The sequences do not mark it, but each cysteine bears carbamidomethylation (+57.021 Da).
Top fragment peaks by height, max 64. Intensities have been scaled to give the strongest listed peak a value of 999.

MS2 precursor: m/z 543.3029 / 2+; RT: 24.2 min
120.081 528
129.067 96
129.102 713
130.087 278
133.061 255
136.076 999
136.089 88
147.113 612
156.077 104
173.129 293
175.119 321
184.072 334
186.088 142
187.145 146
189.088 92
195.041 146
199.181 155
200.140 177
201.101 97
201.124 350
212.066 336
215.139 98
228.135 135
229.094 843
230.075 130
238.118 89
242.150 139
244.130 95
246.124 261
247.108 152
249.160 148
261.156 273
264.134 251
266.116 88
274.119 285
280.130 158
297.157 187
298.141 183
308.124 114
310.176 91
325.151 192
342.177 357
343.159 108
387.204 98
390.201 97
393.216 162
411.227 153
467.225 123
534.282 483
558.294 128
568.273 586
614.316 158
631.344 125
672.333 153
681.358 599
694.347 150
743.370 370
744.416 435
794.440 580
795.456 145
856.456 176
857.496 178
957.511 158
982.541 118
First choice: NNLIQLENK, very strong, 99%
Mods: none
Error: +3.3 ppm
Bond coverage: 6 of 8
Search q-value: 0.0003
Ion assignments: 129.102 y1-18, 130.087 y1-17, 147.113 y1, 201.101 a2, 212.066 b2-17, 229.094 b2, 244.130 y2-17, 261.156 y2, 325.151 b3-17, 342.177 b3, 390.201 y3, 614.316 y5-17, 631.344 y5, 744.416 y6, 857.496 y7
Probable second peptide in the scan: QYIITYER [z=2] - 175.119 y1, 467.225 y3, 568.273 y4, 681.358 y5, 794.440 y6, 957.511 y7

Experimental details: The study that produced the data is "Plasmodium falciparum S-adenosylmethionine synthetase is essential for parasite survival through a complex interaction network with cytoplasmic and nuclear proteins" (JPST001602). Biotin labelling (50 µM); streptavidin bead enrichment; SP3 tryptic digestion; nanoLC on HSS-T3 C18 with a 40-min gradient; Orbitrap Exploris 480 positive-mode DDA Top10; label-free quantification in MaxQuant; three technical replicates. For digestion, trypsin was used. Tandem mass spectra were obtained by HCD.